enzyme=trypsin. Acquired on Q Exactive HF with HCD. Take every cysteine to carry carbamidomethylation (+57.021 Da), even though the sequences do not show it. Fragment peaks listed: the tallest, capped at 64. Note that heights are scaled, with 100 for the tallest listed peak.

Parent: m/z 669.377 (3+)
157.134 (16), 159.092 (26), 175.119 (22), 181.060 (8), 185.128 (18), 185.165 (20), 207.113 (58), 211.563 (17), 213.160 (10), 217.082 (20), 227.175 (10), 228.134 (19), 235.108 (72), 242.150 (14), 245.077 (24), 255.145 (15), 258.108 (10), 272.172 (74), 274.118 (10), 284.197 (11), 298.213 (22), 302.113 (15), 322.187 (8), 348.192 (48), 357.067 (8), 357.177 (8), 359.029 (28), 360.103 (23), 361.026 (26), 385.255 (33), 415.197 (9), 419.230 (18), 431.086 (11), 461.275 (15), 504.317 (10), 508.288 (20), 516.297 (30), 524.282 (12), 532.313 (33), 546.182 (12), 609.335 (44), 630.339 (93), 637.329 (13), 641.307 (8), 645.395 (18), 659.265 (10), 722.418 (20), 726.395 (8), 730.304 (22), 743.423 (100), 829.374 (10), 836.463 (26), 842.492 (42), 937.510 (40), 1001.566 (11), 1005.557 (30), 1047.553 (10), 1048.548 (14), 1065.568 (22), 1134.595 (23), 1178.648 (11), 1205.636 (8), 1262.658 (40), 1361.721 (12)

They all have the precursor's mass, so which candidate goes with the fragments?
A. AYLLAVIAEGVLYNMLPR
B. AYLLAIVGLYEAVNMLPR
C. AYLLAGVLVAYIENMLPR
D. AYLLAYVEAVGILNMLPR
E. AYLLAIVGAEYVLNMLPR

Candidate E: AYLLAIVGAEYVLNMLPR.

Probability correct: 0.99
Identified fragments: y1+ 175.119, y2+ 272.172, y3+ 385.255, y4+ 516.297, y5+ 630.339, y6+ 743.423, y7+ 842.492, y8+ 1005.557, y9+ 1134.595, y10+ 1205.636, y11+ 1262.658, y12+ 1361.721, b2+ 235.108, b3+ 348.192, b4+ 461.275, b5+ 532.313, b6+ 645.395, b10+ 1001.566, y2-NH3+ 255.145, y6-NH3+ 726.395, a2+ 207.113, a5+ 504.317, int(LA-CO) 157.134, int(LA) 185.128, int(IV-CO) 185.165, int(IV) 213.160, int(LL) 227.175, int(LN) 228.134, int(GAE) 258.108, int(AIV) 284.197, int(LLA) 298.213, int(VGAE) 357.177